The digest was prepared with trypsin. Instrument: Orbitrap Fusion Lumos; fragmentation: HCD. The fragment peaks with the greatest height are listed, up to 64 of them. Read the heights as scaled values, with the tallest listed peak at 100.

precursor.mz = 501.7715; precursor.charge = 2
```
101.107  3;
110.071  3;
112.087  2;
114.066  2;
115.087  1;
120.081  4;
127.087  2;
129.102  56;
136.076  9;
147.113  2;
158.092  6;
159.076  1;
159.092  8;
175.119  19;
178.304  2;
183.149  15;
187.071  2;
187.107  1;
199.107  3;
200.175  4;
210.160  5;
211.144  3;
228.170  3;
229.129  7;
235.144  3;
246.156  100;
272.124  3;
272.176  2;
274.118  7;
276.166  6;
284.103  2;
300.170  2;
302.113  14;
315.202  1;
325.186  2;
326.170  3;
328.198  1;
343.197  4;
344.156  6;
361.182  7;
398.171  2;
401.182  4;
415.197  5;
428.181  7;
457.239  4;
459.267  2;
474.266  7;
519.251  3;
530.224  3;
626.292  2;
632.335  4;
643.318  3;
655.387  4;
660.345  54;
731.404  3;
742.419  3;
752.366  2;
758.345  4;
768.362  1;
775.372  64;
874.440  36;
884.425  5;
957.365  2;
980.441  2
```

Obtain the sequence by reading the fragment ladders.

Precursor record: m/z 501.7715 | charge 2+ | neutral mass 1001.528 Da.

y series read C-terminus first; origin at water plus a proton (19.018):
y1 175.119: +156.101 = R
y2 246.156: +71.037 = A
y3 361.182: +115.026 = D
y4 474.266: +113.084 = L/I
y5 660.345: +186.079 = W
y6 775.372: +115.027 = D
y7 874.440: +99.068 = V
Subtracting the last y ion from MH+: 128.10 = K

b ions read from the N-terminal end; the starting point is a proton (1.007):
b2 228.170: +227.163 = possibly K + V (order not shown)
b3 343.197: +115.027 = D

The peptide that matches is KVDWLDAR, with a calculated mass of 1001.529 Da. Caveat: nothing in these steps tells L from I.

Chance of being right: 0.99
Peak labels: [(246.156, "y2"), (775.372, "y6"), (660.345, "y5"), (874.440, "y7"), (175.119, "y1"), (302.113, "int DW"), (159.092, "Imm-W"), (361.182, "y3"), (274.118, "int DW-28"), (474.266, "y4"), (229.129, "y2-17"), (158.092, "y1-17"), (344.156, "y3-17"), (210.160, "b2-18"), (415.197, "int DWL"), (401.182, "int VDW"), (758.345, "y6-17"), (200.175, "a2"), (457.239, "y4-17"), (343.197, "b3"), (228.170, "b2"), (326.170, "b3-17"), (101.107, "a1"), (643.318, "y5-17"), (530.224, "int DWLD"), (211.144, "b2-17"), (272.176, "int WL-28"), (325.186, "b3-18"), (112.087, "Imm-R-17"), (187.071, "int DA"), (300.170, "int WL"), (315.202, "a3"), (159.076, "int DA-28")]